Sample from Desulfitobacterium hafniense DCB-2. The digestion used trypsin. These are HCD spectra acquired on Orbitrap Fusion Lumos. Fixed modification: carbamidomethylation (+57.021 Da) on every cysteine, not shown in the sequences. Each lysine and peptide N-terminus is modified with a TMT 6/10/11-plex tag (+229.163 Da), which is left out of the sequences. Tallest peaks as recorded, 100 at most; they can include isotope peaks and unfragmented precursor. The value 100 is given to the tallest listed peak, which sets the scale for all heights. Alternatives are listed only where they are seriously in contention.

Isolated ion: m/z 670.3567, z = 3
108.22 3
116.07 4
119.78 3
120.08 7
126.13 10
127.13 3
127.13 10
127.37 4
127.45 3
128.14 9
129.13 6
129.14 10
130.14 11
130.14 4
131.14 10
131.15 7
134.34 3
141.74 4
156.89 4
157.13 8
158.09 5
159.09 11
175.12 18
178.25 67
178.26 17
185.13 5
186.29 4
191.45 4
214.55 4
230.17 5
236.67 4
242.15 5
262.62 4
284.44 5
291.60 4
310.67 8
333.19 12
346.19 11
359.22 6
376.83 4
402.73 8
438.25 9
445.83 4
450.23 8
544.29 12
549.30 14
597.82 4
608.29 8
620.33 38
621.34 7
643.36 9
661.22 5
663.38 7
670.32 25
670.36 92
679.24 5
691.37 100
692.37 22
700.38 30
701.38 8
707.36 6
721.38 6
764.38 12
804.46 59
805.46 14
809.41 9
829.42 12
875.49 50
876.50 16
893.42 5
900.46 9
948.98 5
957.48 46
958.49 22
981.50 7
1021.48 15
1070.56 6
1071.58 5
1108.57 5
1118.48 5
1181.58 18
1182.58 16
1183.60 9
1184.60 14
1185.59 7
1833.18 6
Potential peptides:
1. GM[Dioxidation]VAALALGAEGVQM[Oxidation]GTR | 90%
Mods: dioxidation on M2 and oxidation on M15
Elemental formula: C80[13C]4H146N23[15N]O28S2
Calculated monoisotopic mass: 2008.0284 Da
Precursor error: +9.9 ppm
Explained intensity: 60%
Source protein: Probable nitronate monooxygenase (Dhaf_3819, B8FRS5)
Position in protein: 177-194
Species: Desulfitobacterium hafniense
Fragment annotation: 175.12 y1; 333.19 y3; 608.29 y5; 707.36 y6; 764.38 y7; 893.42 y8; 1021.48 y10; 450.23 b2; 549.30 b3; 620.33 b4; 691.37 b5; 804.46 b6; 875.49 b7; 158.09 y1-NH3; 544.29 y5-CH4SO; 643.36 y6-CH4SO; 700.38 y7-CH4SO; 829.42 y8-CH4SO; 900.46 y9-CH4SO; 957.48 y10-CH4SO; 1070.56 y11-CH4SO; 663.38 a5; 157.13 internal AL-CO; 185.13 internal AL; 242.15 internal VAA; 230.17 cleaved tag; 126.13 tag reporter; 127.13 tag reporter; 127.13 tag reporter; 128.14 tag reporter; 129.13 tag reporter; 129.14 tag reporter; 130.14 tag reporter; 130.14 tag reporter; 131.14 tag reporter; 131.15 tag reporter; 621.34 b4 iso1; 692.37 b5 iso1; 701.38 y7-CH4SO iso1; 805.46 b6 iso1; 876.50 b7 iso1; 958.49 y10-CH4SO iso1